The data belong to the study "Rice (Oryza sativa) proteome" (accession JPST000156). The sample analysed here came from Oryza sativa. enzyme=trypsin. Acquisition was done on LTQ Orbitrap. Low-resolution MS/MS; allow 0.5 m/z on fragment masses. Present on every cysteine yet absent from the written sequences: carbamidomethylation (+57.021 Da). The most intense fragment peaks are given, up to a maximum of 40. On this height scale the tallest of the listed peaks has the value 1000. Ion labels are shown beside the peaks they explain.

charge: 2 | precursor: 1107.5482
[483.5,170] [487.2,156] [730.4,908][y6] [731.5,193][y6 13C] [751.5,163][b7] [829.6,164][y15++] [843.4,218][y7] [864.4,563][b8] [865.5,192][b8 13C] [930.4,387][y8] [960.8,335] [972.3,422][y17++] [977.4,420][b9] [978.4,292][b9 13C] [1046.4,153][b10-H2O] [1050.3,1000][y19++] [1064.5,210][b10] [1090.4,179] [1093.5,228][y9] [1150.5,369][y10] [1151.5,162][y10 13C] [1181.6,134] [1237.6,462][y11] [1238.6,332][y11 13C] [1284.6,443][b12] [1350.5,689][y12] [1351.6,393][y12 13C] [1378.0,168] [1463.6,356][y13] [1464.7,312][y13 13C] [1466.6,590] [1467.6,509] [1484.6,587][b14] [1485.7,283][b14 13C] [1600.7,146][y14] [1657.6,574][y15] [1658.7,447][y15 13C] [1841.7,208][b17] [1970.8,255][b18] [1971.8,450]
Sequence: DGVWVGHLLSGYSLPMEEPK
Estimated confidence: 99%
Precursor error: -0.4 ppm | Explained intensity: 81% | Backbone bonds with an ion: 14 of 19 | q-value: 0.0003 | Protein: Os08g0339200 protein (Os08g0339200, Q6Z0F0) | Order taken from the database: G2-V3, W4-V5, P15-E17, P19-K20